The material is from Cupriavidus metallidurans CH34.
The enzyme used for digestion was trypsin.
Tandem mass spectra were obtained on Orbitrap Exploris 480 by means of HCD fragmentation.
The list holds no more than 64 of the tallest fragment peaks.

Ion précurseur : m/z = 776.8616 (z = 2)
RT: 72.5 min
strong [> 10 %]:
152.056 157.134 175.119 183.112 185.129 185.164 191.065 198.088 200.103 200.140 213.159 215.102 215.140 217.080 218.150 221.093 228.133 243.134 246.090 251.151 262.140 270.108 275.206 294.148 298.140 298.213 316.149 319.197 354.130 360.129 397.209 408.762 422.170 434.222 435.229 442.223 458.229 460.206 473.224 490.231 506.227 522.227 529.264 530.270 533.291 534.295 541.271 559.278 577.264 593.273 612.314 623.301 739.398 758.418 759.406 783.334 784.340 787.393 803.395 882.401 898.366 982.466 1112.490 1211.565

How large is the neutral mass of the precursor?
The value is 1551.709 Da, the product of (m/z − 1.00728) and 2.

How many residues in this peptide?
The peptide has 13 residues.

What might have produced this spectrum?
* NINMNYPLSPDM[+15.9949]K | 0.95

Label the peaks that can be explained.
a2 200.140; b2 228.133; y2 294.148; y4 506.227; y5-CH4SO 529.264; y7-CH4SO 739.398; y7 803.395

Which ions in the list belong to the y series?
y2, y4 and y7.

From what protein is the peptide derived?
Glutamate and aspartate transporter subunit periplasmic-binding component of ABC superfamily (gltI, Q1LQI9), residues 278 to 290.